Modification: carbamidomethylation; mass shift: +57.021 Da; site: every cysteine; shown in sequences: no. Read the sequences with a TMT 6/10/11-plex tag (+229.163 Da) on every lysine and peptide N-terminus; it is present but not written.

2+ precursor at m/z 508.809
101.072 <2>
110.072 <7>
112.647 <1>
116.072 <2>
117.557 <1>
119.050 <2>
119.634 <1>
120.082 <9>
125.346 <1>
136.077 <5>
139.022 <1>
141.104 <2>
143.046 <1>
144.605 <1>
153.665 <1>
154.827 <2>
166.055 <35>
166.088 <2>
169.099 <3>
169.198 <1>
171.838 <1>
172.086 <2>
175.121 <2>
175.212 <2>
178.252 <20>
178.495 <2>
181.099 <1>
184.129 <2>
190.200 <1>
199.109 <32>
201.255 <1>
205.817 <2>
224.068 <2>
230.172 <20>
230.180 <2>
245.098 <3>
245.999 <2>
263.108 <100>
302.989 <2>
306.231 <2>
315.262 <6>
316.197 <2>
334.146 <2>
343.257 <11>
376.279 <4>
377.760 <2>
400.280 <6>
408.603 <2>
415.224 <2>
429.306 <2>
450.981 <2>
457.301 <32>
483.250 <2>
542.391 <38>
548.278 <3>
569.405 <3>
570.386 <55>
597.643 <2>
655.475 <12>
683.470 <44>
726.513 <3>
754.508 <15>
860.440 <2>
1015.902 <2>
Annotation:
  166.055 y1+
  263.108 y2+
  334.146 y3+
  343.257 b1+
  400.280 b2+
  457.301 b3+
  570.386 b4+
  683.470 b5+
  754.508 b6+
  199.109 y2-CH4SO+
  245.098 y2-H2O+
  315.262 a1+
  429.306 a3+
  542.391 a4+
  655.475 a5+
  726.513 a6+
  141.104 AP-CO internal
  169.099 AP internal
  230.172 intact tag
Possible sequences:
1. IGGILAPM[Oxidation] | very strong, 98%
Modified residues: oxidation on M8 | Formula: C43[13C]4H82N9[15N]O12S | Calculated monoisotopic mass: 1015.5939 Da | Matched intensity: 79% | Bond coverage: 7 of 7 | Organism: Desulfitobacterium hafniense | Precursor neutral mass: 1015.603 Da | Peptide ends: one end was not made by the enzyme | Stretches of unproven order: none

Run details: The sample derives from Desulfitobacterium hafniense DCB-2. The digest was prepared with trypsin. The mass spectrometer used was Orbitrap Fusion Lumos, with HCD as the fragmentation method.